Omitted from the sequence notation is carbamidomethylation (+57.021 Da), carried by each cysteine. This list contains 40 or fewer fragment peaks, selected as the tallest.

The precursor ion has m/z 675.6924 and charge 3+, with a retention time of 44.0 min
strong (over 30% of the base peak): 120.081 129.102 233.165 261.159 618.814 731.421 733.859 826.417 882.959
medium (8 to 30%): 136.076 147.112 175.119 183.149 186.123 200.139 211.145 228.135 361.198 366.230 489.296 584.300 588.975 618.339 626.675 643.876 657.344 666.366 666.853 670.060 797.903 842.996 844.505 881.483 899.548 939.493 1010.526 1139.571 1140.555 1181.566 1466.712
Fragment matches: 175.12: y1 +R, 361.20: y2 +W, 489.30: y3 +K, 618.34: y4 +E, 731.42: y5 +I, 844.51: y6 +I, 584.30: y8^2 +YC, 1466.71: y11 +PSD, 733.86: y11^2, 797.90: y12^2 +K, 826.42: y13^2 +G, 882.96: y14^2 +L, 588.98: y14^3, 939.49: y15^2 +L, 261.16: b2 +FL, 1181.57: b10, 233.17: a2, 186.12: internal GK, 120.08: F immonium, 136.08: Y immonium
Top candidate: FLLGKPSDYCIIEKWR - confident
Modifications: only the fixed ones; Molecular formula: C95H145N23O24S; Mass error: +0.0 ppm; Backbone bonds with an ion: 12 of 15

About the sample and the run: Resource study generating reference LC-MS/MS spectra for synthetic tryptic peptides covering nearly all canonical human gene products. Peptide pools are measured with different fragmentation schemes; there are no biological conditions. Experimental condition: run type: standard. Fragmentation: HCD. These are synthetic peptides, not a digest.